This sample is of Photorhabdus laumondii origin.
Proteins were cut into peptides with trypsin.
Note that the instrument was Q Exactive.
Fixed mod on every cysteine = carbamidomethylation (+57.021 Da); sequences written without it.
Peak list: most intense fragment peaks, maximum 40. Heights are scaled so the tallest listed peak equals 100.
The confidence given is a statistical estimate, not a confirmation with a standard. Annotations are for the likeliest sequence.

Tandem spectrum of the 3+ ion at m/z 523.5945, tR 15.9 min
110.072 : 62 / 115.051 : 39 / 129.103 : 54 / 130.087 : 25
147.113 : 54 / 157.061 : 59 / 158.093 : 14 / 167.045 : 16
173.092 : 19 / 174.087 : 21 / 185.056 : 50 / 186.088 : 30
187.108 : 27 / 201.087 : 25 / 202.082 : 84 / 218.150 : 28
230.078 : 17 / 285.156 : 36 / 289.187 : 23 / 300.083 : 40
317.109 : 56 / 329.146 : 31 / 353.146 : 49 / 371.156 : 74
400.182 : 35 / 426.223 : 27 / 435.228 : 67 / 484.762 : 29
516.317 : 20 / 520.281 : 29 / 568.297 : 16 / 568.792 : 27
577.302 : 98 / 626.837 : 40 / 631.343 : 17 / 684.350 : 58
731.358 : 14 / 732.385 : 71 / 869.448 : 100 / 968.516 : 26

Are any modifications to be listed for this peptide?
No, nothing to report.

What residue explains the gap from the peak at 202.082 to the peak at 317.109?
Difference 115.027, in line with aspartate (D) (residue mass 115.027).

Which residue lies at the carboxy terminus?
That is lysine (K).

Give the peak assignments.
147.113  y(1) +K
218.150  y(2) +A
289.187  y(3) +A
516.317  y(5) +VQ
631.343  y(6) +D
732.385  y(7) +T
869.448  y(8) +H
435.228  y(8)²⁺
968.516  y(9) +V
484.762  y(9)²⁺
520.281  y(10)²⁺ +A
577.302  y(11)²⁺ +N
626.837  y(12)²⁺ +V
684.350  y(13)²⁺ +D
202.082  b(2) +SN
317.109  b(3) +D
129.103  y(1)-H2O
130.087  y(1)-NH3
426.223  y(8)-H2O²⁺
568.297  y(11)-H2O²⁺
568.792  y(11)-NH3²⁺
185.056  b(2)-NH3
300.083  b(3)-NH3
174.087  a(2)
158.093  internal NA-CO
186.088  internal NA
230.078  internal ND
285.156  internal VNA
329.146  internal NDV
400.182  internal DVNA
110.072  immonium H

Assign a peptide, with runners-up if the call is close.
  SNDVNAVHTDVQAAK, probability 99%

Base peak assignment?
The annotation at m/z 869.448 is y(8), which stands for the last 8 residues (HTDVQAAK), charge 1+.

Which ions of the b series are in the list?
b2 and b3.

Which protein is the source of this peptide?
Major outer membrane lipoprotein Lpp (lpp, Q7N3U8), residues 45 to 59.

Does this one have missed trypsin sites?
No missed sites.